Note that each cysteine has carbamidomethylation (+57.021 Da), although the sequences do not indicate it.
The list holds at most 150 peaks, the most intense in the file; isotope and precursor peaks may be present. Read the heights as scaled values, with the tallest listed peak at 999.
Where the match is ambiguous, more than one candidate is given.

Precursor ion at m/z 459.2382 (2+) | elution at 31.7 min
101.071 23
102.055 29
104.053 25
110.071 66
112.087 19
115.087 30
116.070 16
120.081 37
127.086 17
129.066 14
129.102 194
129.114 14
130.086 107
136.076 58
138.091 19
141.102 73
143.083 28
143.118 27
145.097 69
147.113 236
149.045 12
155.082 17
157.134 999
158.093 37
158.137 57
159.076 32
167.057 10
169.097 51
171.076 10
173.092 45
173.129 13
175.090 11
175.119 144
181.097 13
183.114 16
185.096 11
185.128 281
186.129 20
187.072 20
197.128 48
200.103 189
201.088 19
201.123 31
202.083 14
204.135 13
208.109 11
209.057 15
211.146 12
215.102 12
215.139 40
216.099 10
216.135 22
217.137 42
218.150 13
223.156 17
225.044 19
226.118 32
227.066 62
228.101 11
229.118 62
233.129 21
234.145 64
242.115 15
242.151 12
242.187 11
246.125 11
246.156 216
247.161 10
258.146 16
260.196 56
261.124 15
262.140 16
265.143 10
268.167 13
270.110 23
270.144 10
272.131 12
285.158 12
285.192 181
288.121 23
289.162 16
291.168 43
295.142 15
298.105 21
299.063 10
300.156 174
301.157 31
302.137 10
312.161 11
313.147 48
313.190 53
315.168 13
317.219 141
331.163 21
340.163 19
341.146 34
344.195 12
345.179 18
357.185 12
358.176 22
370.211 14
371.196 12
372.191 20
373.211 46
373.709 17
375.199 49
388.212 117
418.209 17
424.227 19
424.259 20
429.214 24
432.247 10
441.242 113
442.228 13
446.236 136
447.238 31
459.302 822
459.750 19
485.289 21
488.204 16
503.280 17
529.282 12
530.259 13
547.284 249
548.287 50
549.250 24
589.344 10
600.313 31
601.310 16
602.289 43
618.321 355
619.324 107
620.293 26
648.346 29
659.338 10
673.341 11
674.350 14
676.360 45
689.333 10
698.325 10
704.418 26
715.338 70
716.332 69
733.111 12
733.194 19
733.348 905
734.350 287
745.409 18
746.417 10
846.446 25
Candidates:
- ALDATAEAR (confidence 99%)
Modified residues: none | Formula: C37H64N12O15 | Calculated mass: 916.4614 Da | Precursor error: +0.5 ppm | Bonds covered: 7 of 8 | Observed mass: 916.462 Da
Ion assignments: E immonium = 102.055; R-NH3 immonium = 112.087; R immonium = 129.114; internal AT-CO = 145.097; internal AT-H2O = 155.082; a2 = 157.134; y1-NH3 = 158.093; a2 isotope = 158.137; internal DA-CO = 159.076; internal AT = 173.092; y1 = 175.119; b2 = 185.128; internal DA = 187.072; internal AE = 201.088; internal LD-CO = 201.123; internal LD = 229.118; y2 = 246.156; y2 isotope = 247.161; y5-H2O²⁺ = 265.143; internal DAT-H2O = 270.110; internal DAT = 288.121; b3 = 300.156; b3 isotope = 301.157; internal TAE = 302.137; y3-H2O = 357.185; y3-NH3 = 358.176; b4 = 371.196; y3 = 375.199; y4-NH3 = 429.214; y4 = 446.236; y4 isotope = 447.238; y5-NH3 = 530.259; y5 = 547.284; y5 isotope = 548.287; y6-H2O = 600.313; y6 = 618.321; y6 isotope = 619.324; y7-H2O = 715.338; y7 = 733.348; y7 isotope = 734.350

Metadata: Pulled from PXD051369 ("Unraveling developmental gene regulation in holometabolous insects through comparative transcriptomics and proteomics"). The sample comes from Bombyx mori. Sample conditions: material: whole animal; time: egg, freshly laid (white); stage: egg. The protease used was trypsin. Note that the data were acquired on Orbitrap Exploris 480 with HCD fragmentation.